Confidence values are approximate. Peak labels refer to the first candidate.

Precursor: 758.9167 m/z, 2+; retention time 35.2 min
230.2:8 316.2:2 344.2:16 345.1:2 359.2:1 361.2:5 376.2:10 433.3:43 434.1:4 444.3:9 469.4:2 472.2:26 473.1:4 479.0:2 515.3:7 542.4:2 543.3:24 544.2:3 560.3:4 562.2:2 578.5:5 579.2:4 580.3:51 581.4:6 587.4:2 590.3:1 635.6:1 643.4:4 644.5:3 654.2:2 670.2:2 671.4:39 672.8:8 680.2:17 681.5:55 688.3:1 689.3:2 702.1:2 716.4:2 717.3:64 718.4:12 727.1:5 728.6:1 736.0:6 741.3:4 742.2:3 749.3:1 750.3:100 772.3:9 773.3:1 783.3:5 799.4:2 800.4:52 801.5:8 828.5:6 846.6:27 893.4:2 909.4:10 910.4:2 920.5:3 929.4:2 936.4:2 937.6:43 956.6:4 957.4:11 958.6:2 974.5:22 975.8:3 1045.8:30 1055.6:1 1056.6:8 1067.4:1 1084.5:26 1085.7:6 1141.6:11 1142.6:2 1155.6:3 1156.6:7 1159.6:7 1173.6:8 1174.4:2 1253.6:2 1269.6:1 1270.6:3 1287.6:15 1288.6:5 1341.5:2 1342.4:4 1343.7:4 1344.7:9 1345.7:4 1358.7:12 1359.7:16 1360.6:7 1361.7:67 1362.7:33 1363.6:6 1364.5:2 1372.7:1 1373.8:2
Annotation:
376.2: y1
433.3: y2
580.3: y3
717.3: y4
846.6: y5
974.5: y6
1045.8: y7
1173.6: y8
344.2: b1
472.2: b2
543.3: b3
671.4: b4
800.4: b5
937.6: b6
1084.5: b7
1141.6: b8
828.5: y5-H2O
956.6: y6-H2O
957.4: y6-NH3
1155.6: y8-H2O
1156.6: y8-NH3
783.3: b5-NH3
920.5: b6-NH3
316.2: a1
444.3: a2
515.3: a3
643.4: a4
1056.6: a7
750.3: prec-H2O++
434.1: y2 isotope
473.1: b2 isotope
544.2: b3 isotope
581.4: y3 isotope
718.4: y4 isotope
801.5: b5 isotope
958.6: y6-NH3 isotope
1085.7: b7 isotope
1142.6: b8 isotope
Peptide call: (tmt)-NQAQEHFGK(tmt), 0.99
Chemical formula: C61[13C]8H107N17[15N]2O19
Calculated mass: 1515.8200 Da
Error: -0.7 ppm
Bond coverage: 8 of 8
Observed mass: 1515.819 Da
Residues the ladder does not order: none

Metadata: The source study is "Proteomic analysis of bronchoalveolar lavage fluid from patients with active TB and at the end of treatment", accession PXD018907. The origin of the sample is Homo sapiens. Exploratory study of the host proteome in bronchoalveolar lavage fluid supernatant from tuberculosis patients, comparing active pretreatment TB cases with clinically cured patients at the end of standard 6-month therapy (one of whom later relapsed). All ten patient samples were multiplexed in a single TMT 10-plex set and fractionated into 10 fractions before LC-MS. Recorded for this sample: material: bronchoalveolar lavage fluid supernatant; mixed groups: active TB pretreatment and end of treatment in one TMT set; extract: albumin and IgG depleted, C18 StageTip fractionated peptides; fraction: fraction 3. Enzyme used for proteolysis: trypsin. Run on Orbitrap Fusion Lumos, fragmented with CID. The fragment scans are low resolution (about ±0.5 m/z).